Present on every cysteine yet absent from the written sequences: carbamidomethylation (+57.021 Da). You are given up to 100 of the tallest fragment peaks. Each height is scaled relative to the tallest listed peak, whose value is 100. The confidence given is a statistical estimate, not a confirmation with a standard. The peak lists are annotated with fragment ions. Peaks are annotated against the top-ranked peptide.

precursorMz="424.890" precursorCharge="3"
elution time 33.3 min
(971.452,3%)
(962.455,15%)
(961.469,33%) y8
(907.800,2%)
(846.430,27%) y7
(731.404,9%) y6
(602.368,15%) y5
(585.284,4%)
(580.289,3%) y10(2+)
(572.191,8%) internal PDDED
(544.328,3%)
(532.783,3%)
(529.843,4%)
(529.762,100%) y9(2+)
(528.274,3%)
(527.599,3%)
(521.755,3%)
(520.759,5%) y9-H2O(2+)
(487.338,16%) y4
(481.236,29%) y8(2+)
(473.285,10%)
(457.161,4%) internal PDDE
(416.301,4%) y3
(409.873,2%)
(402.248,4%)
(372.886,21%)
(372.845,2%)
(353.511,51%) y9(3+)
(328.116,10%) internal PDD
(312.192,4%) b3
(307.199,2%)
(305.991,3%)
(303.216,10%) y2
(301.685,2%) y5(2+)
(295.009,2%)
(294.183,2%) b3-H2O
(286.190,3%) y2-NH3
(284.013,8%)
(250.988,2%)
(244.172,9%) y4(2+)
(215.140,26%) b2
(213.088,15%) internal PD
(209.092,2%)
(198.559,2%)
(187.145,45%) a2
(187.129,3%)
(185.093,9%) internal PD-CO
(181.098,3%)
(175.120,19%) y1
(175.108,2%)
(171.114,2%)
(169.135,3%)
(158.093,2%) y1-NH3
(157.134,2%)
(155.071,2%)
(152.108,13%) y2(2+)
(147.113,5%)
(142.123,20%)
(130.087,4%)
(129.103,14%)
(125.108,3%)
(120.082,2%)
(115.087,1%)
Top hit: LTPDDEDAIKR
Confidence: confident
Formula: C53H89N15O21; Theoretical neutral mass: 1271.6357 Da; Explained intensity: 74%; Protein match: Protein kinase C zeta type (PRKCZ, Q05513); Protein's organism: Homo sapiens; Precursor neutral mass: 1271.648 Da

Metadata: Species: Homo sapiens. The method of fragmentation was HCD.